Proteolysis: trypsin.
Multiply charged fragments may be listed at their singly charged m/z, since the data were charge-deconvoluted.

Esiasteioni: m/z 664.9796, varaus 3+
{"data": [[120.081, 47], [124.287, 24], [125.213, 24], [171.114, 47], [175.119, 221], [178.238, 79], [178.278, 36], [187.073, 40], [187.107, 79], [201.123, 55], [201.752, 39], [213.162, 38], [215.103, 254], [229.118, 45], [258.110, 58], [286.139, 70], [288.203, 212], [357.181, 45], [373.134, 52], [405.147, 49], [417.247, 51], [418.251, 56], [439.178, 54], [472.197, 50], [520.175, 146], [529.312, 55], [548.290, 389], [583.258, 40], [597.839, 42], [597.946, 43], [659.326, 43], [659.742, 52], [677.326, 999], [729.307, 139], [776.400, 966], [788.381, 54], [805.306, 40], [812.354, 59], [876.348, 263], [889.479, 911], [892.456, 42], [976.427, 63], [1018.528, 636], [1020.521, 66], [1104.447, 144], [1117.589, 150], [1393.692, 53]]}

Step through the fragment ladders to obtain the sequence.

Taking the precursor at m/z 664.9796 with its charge of 3+, we get a neutral mass of 1991.917 Da.

y series, C-terminal residue first, counted from water plus a proton (19.018):
y1 175.119: +156.101 = R
y2 288.203: +113.084 = L/I
y3 417.247: +129.044 = E
y4 548.290: +131.043 = M
y5 677.326: +129.036 = E
y6 776.400: +99.074 = V
y7 889.479: +113.079 = L/I
y8 1018.528: +129.049 = E
y9 1117.589: +99.061 = V
What is left from the last y ion to MH+: 875.34 = unidentified residues

The b-ion series, read from the N-terminus, with a start of 1.007 (one proton):
b2 215.103: +214.096 = a gap that fits D + V (order open)
b3 286.139: +71.036 = A
b4 357.181: +71.042 = A
b5 472.197: +115.016 = D
b7 729.307: +257.110 = a gap that fits A + W, or E + Q (order open)
b8 876.348: +147.041 = M(+15.99)
b10 1104.447: +228.099 = a gap that fits D + L/I, or E + V, or M + P, or N + N (order open)

What the steps support is [214.096]AAD[257.110]M[Oxidation]VELVEMELR; they leave the rest open. L is written for L/I.

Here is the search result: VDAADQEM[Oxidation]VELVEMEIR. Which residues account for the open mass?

VD accounts for the 214.096 gap (calc. 214.095).
QE accounts for the 257.110 gap (calc. 257.101).
Calculated mass 1991.918 Da; observed 1991.917 Da.

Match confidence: very high
Matched peaks:
| m/z | ion |
|---|---|
| 175.119 | y1 |
| 187.073 | int(DA) |
| 187.107 | a2 |
| 201.123 | int(VE-CO) |
| 213.162 | int(LV) |
| 215.103 | b2 |
| 229.118 | int(VE) |
| 258.110 | int(QE) |
| 286.139 | b3 |
| 288.203 | y2 |
| 357.181 | b4 |
| 373.134 | int(DQE) |
| 405.147 | int(QEM[Oxidation]) |
| 417.247 | y3 |
| 472.197 | b5 |
| 520.175 | int(DQEM[Oxidation]) |
| 548.290 | y4 |
| 659.326 | y5-H2O |
| 677.326 | y5 |
| 729.307 | b7 |
| 776.400 | y6 |
| 876.348 | b8 |
| 889.479 | y7 |
| 1018.528 | y8 |
| 1104.447 | b10 |
| 1117.589 | y9 |
| 1393.692 | y11 |